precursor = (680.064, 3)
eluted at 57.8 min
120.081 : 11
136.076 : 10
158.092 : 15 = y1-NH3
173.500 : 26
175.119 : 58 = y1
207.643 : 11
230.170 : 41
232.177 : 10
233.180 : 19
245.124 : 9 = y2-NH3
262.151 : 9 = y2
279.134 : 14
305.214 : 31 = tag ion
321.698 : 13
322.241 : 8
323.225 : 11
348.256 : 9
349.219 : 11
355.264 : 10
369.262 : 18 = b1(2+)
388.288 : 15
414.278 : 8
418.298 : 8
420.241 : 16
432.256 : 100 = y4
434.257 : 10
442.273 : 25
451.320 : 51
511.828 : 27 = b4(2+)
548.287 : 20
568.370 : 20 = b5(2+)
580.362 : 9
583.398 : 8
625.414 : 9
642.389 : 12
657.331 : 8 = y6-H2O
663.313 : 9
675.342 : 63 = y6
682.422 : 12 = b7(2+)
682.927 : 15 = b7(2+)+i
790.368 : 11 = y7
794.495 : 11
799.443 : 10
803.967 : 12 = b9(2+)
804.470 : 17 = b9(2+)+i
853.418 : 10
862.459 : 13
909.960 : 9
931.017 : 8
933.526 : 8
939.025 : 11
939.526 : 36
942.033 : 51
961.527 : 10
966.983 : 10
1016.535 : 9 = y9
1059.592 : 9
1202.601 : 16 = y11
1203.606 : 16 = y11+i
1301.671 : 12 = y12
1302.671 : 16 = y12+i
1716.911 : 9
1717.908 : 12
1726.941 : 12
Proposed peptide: (tmtpro)-K(tmtpro)VGELLDQDAVSR
Confidence in the match: very high, 99%
Alternative assignments: nothing close
Modifications: a TMTpro tag on the N-terminus and a TMTpro tag on K1
Molecular formula: C76[13C]14H154N20[15N]4O28
Protein match: ADP-ribosylhydrolase ARH3 (Adprs, F7FP45)
Protein positions: 254-266
Taxon: Rattus norvegicus
Precursor neutral mass: 2037.170 Da

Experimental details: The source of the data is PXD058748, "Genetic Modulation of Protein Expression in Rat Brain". Sample: Rattus norvegicus. Conditions of this sample: material: whole brain. enzyme=trypsin. The spectra come from Orbitrap Fusion, and fragmentation was by HCD.